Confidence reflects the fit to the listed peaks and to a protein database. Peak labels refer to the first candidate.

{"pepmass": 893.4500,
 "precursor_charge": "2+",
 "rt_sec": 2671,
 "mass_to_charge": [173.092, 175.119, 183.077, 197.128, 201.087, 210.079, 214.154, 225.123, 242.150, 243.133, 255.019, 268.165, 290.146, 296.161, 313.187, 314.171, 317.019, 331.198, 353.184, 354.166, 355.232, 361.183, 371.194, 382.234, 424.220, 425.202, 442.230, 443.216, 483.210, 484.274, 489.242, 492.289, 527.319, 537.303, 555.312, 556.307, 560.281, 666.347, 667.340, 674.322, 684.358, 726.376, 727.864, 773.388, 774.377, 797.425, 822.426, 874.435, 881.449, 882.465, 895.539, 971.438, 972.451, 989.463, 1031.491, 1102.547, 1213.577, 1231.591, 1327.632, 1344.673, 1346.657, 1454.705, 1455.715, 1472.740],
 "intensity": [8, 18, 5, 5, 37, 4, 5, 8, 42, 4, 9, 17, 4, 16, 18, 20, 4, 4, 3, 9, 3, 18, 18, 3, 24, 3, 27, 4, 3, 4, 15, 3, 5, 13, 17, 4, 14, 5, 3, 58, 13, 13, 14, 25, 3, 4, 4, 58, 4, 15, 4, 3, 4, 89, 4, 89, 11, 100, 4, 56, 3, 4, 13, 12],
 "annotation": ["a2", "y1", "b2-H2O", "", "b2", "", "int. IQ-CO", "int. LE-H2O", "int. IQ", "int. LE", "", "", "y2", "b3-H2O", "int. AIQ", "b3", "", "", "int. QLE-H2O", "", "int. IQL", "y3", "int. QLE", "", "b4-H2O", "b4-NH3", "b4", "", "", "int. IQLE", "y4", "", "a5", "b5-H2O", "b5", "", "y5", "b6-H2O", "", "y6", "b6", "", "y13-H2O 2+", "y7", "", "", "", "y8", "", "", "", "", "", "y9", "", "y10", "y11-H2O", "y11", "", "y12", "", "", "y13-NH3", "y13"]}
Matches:
- EAIQLELDTVNAQADR (99%)
PTMs: none
Formula: C74H124N22O29
Monoisotopic mass: 1784.8905 Da
Precursor mass error: -2.8 ppm
Intensity explained: 86%
Bonds covered: 14 of 15
Protein: Testis-specific Y-encoded-like protein 1 (TSPYL1, Q9H0U9)
Observed mass: 1784.885 Da
Order not fixed by the main ion series: E1-A2

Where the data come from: Organism: Homo sapiens. Precursor fragmentation: HCD.